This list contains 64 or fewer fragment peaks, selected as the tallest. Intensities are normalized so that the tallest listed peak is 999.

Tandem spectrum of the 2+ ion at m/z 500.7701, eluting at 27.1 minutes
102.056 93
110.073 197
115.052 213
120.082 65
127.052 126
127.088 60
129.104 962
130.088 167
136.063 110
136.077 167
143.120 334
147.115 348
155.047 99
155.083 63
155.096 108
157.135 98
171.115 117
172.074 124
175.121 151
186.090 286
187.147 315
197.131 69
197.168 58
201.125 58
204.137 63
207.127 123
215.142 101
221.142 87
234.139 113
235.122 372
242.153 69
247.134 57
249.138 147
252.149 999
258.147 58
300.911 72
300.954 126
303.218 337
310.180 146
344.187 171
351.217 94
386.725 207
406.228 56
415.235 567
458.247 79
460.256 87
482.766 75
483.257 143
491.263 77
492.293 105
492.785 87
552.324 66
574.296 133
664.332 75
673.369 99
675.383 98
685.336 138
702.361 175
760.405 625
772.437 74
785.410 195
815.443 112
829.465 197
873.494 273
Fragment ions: 115.052 is b1, 129.104 is y1-H2O, 130.088 is y1-NH3, 147.115 is y1, 186.090 is b2, 258.147 is y2-NH3, 460.256 is y4, 574.296 is y5, 685.336 is y6-NH3, 702.361 is y6, 815.443 is y7
Likeliest peptide: [+43.0058]-AALQNNAQK (prob. 0.85)
Precursor error: +15.9 ppm | Intensity explained: 24% | Backbone bonds with an ion: 6 of 8 | Protein: Small ribosomal subunit protein bS20 (rpsT, A0AAW9KB05) | Measured neutral mass: 999.526 Da | Order not shown by the fragments: N6-Q8

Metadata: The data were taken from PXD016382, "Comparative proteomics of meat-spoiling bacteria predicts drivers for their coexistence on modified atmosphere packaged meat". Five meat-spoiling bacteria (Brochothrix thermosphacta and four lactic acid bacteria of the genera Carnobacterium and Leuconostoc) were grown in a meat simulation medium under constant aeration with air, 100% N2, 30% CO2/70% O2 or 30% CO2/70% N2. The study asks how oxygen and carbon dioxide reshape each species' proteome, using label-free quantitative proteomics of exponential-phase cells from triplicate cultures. The protease used was trypsin. MS/MS on Q Exactive HF-X, fragmentation by HCD.